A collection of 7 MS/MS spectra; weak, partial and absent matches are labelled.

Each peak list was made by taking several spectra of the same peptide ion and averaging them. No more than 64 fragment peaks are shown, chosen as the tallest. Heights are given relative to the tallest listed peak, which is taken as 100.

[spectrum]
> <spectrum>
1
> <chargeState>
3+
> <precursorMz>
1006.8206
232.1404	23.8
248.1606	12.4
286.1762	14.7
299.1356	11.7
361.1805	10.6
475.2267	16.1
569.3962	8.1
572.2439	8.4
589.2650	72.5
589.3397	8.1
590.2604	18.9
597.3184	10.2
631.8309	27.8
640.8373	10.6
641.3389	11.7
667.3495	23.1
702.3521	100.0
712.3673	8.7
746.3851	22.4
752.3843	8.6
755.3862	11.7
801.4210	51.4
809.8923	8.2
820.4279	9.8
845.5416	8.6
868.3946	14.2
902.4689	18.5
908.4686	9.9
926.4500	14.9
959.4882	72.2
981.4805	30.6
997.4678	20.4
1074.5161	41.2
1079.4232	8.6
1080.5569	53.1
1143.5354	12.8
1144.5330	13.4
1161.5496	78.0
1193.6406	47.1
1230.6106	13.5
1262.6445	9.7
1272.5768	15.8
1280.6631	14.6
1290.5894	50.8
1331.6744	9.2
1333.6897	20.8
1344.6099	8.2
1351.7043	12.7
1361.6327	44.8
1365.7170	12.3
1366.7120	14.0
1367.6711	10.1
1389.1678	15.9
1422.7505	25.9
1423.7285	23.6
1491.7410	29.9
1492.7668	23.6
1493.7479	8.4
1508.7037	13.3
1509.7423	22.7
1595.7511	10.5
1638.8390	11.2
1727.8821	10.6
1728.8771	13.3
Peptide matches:
- TAIMEN[Deamidated]AHLVLSAASFAESDGTVINNEGR	99%
Theoretical neutral mass: 3017.4400 Da
Order not fixed by the main ion series: T1-I3, M4-S12, G28-R29
Peak labels: 232.1404 = y2; 286.1762 = b3; 361.1805 = y3; 475.2267 = y4; 572.2439 = y5-NH3; 589.2650 = y5; 590.2604 = y5 isotope; 641.3389 = b12²⁺; 702.3521 = y6; 712.3673 = b14²⁺; 801.4210 = y7; 902.4689 = y8; 959.4882 = y9; 1074.5161 = y10; 1143.5354 = y11-H2O; 1144.5330 = y11-NH3; 1161.5496 = y11; 1290.5894 = y12; 1344.6099 = y13-NH3; 1361.6327 = y13; 1423.7285 = b14; 1492.7668 = b15-H2O; 1493.7479 = b15-NH3; 1508.7037 = y14; 1509.7423 = parent²⁺; 1595.7511 = y15; 1728.8771 = b17

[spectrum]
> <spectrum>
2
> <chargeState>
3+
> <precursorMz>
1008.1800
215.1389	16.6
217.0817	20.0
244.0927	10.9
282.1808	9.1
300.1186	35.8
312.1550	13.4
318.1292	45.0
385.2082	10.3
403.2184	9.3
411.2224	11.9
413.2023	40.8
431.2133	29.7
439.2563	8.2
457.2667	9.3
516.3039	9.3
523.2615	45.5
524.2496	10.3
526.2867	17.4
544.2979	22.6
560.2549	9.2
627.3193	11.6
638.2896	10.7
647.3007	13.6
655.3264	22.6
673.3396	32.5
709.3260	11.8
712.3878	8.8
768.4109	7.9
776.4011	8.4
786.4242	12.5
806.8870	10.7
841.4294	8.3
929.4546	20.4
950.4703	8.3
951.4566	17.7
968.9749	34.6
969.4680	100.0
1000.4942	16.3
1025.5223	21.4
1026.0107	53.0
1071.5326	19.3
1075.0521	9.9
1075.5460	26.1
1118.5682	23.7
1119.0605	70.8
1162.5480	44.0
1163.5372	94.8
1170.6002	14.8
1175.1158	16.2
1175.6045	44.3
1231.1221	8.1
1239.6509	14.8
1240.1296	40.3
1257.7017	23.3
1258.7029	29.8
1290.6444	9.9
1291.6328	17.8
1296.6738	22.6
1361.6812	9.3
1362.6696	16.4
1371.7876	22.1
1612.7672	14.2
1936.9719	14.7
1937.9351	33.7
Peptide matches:
- TDTLLEISVLPLDSYAKPDIEAN[Deamidated]YQGR	99%
Theoretical neutral mass: 3021.5183 Da
Order not fixed by the main ion series: T1-D2, P11-D13, S14-Y15, P18-D19, I20-E21, Y24-R27
Peak labels: 215.1389 = int(TL); 217.0817 = b2; 300.1186 = b3-H2O; 318.1292 = b3; 403.2184 = a4; 413.2023 = b4-H2O; 431.2133 = b4; 439.2563 = int(LPLD); 457.2667 = int(TLLE); 516.3039 = a5; 523.2615 = y4; 526.2867 = b5-H2O; 544.2979 = b5; 638.2896 = y5; 647.3007 = int(PLDSYA); 655.3264 = b6-H2O; 673.3396 = b6; 709.3260 = y6; 768.4109 = b7-H2O; 786.4242 = b7; 806.8870 = y14²⁺; 951.4566 = y8; 969.4680 = y17²⁺; 1026.0107 = y18²⁺; 1075.5460 = y19²⁺; 1119.0605 = y20²⁺; 1163.5372 = y10; 1175.6045 = y21²⁺; 1231.1221 = y22-H2O²⁺; 1240.1296 = y22²⁺; 1291.6328 = y11; 1296.6738 = y23²⁺; 1362.6696 = y12; 1612.7672 = y14; 1937.9351 = y17

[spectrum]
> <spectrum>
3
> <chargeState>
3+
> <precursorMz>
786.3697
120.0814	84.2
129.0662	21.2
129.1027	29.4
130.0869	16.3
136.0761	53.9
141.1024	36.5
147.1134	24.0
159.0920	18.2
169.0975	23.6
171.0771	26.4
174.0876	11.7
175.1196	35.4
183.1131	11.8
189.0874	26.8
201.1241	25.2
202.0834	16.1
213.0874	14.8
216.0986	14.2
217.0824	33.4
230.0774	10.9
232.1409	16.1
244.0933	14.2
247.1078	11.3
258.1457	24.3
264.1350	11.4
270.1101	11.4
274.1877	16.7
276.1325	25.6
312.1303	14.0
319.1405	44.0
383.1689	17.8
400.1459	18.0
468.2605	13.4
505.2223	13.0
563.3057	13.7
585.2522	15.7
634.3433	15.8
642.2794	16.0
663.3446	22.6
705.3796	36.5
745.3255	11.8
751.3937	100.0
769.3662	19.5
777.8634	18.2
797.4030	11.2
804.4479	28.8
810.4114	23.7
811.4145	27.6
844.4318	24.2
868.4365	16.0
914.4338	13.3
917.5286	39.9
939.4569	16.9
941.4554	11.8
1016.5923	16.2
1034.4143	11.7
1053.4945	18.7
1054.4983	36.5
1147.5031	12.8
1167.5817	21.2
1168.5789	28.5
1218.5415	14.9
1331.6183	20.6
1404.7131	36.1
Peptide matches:
- TN[Deamidated]NSIASSHILALNYDHWHY	55%
- TNN[Deamidated]SIASSHILALNYDHWHY	35%
Same sequence; the site is what is uncertain.
Peak labels for the first candidate: 136.0761 = Imm-Y; 159.0920 = Imm-W; 189.0874 = a2; 217.0824 = b2; 312.1303 = int(SSH); 319.1405 = y2; 383.1689 = int(ASSH); 400.1459 = b4-H2O; 505.2223 = y3; 585.2522 = b6-NH3; 642.2794 = y4; 1034.4143 = y7; 1147.5031 = y8; 1218.5415 = y9; 1331.6183 = y10

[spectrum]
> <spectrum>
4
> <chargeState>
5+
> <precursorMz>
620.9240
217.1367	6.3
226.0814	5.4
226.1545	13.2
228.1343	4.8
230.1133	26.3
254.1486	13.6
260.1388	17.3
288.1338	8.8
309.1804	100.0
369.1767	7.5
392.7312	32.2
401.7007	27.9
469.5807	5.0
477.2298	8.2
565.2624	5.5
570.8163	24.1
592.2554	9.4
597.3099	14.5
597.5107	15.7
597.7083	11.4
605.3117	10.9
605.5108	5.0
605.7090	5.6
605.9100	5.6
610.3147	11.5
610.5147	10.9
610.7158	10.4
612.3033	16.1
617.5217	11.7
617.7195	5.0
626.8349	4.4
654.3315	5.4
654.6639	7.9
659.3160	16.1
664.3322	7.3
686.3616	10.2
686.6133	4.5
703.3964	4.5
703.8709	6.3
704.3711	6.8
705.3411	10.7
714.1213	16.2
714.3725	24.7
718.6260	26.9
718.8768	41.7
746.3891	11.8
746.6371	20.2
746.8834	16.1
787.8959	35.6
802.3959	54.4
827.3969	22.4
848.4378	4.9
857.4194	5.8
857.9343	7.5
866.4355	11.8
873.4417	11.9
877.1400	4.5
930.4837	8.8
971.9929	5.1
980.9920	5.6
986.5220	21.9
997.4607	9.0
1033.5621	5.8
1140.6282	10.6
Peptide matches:
- TQENEIKRPIQDLEHEPIKPLDNSEK	90%
Theoretical neutral mass: 3099.5837 Da
Order not fixed by the main ion series: T1-Q2, E3-E14, H15-E16, P17-I18, N23-K26
Peak labels: 230.1133 = b2; 401.7007 = y7²⁺; 469.5807 = y12³⁺; 477.2298 = y4; 570.8163 = y10²⁺; 592.2554 = y5; 617.5217 = parent-NH3⁵⁺; 617.7195 = parent-NH3⁵⁺ isotope; 654.3315 = b16³⁺; 654.6639 = b16³⁺ isotope; 703.8709 = y12²⁺; 704.3711 = y12²⁺ isotope; 705.3411 = y6; 802.3959 = y7; 873.4417 = y15-H2O²⁺; 930.4837 = y8; 971.9929 = b16-H2O²⁺; 980.9920 = b16²⁺; 1140.6282 = y10

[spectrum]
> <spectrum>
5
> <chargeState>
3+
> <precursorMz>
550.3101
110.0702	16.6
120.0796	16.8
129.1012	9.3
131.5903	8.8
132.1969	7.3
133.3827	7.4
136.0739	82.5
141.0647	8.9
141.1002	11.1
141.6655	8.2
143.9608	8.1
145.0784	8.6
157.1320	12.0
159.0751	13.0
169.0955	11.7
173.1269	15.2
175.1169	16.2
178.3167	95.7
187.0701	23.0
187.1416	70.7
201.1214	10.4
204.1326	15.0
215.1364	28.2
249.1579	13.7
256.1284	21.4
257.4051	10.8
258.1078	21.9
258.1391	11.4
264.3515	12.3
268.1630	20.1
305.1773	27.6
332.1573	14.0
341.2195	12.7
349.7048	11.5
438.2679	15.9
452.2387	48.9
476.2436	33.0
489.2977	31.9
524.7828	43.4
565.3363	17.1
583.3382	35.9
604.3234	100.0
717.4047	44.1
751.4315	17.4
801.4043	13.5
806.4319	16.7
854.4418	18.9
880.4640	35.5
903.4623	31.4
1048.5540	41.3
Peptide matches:
- TLTATLPAYLN[Deamidated]ALTGK	99%
Theoretical neutral mass: 1647.9083 Da
Order not fixed by the main ion series: T1-L2, T3-L6, P7-A8, A12-L13, G15-K16
Peak labels: 129.1012 = y1-H2O; 136.0739 = Imm-Y; 141.0647 = int(TG-H2O); 141.1002 = int(PA-CO); 159.0751 = int(TG); 169.0955 = int(PA); 187.0701 = int(N[Deamidated]A); 187.1416 = a2; 201.1214 = y4-NH3²⁺; 204.1326 = y2; 215.1364 = b2; 305.1773 = y3; 332.1573 = int(PAY); 489.2977 = y5; 524.7828 = y10²⁺; 583.3382 = b6-H2O; 604.3234 = y6; 717.4047 = y7; 751.4315 = b8-H2O; 880.4640 = y8; 1048.5540 = y10

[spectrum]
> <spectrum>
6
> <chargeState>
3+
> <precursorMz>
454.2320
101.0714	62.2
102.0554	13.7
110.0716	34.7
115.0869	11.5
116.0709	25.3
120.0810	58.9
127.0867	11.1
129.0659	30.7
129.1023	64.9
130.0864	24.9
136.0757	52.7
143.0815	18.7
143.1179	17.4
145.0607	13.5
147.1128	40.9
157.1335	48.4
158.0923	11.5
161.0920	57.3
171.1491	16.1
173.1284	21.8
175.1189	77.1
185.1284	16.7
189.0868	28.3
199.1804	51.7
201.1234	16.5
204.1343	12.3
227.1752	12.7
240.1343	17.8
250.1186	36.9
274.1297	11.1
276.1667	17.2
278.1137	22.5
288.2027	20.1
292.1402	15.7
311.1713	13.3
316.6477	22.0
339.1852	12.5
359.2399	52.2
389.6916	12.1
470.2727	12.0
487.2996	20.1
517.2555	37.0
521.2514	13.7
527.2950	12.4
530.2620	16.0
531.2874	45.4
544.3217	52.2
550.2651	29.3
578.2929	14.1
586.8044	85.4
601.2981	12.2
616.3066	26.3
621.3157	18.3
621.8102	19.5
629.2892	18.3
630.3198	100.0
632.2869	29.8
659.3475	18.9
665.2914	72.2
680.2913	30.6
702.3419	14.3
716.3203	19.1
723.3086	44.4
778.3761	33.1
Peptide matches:
- TSLRDEN[Deamidated]GQAIR	99%
Theoretical neutral mass: 1359.6743 Da
Order not fixed by the main ion series: R4-E6
Peak labels: 101.0714 = Imm-Q; 102.0554 = Imm-E; 158.0923 = y1-NH3; 161.0920 = a2; 175.1189 = y1; 189.0868 = b2; 288.2027 = y2; 359.2399 = y3; 470.2727 = y4-NH3; 487.2996 = y4; 521.2514 = y9-H2O²⁺; 527.2950 = y5-NH3; 530.2620 = y9²⁺; 544.3217 = y5; 578.2929 = y10-NH3²⁺; 586.8044 = y10²⁺; 621.3157 = y11-H2O²⁺; 621.8102 = y11-NH3²⁺; 630.3198 = y11²⁺; 659.3475 = y6; 702.3419 = b6

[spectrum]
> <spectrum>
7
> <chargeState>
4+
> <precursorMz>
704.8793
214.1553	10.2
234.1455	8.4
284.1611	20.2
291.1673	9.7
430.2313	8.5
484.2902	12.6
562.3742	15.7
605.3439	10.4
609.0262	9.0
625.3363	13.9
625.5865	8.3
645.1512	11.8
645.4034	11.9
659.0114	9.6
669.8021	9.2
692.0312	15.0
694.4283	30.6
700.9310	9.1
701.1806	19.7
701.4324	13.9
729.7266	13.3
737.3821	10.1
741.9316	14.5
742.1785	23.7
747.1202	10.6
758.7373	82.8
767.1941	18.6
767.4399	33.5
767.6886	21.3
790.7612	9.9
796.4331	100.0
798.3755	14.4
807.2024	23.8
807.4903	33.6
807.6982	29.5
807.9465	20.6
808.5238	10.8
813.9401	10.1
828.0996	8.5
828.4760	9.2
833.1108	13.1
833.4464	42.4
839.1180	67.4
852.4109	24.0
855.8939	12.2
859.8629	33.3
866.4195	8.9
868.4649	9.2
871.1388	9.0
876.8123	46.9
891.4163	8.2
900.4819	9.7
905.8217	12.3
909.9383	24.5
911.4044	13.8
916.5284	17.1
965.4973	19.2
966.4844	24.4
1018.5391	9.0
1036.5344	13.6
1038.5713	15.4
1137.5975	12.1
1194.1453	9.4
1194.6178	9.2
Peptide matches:
- TSLQLSIVHRLPQNYRWSAGFAGSK	90%
Theoretical neutral mass: 2815.4882 Da
Order not fixed by the main ion series: H9-A22, S24-K25
Peak labels: 234.1455 = y2; 284.1611 = b3-H2O; 291.1673 = y3; 430.2313 = b4; 659.0114 = y17³⁺; 692.0312 = y18³⁺; 729.7266 = y19³⁺; 758.7373 = y20³⁺; 796.4331 = y21³⁺; 839.1180 = y22³⁺; 876.8123 = y23³⁺; 905.8217 = y24³⁺; 1038.5713 = b17-NH3²⁺; 1137.5975 = y20²⁺; 1194.1453 = y21²⁺

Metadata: The sample was taken from Escherichia coli. Fragmentation was done with HCD.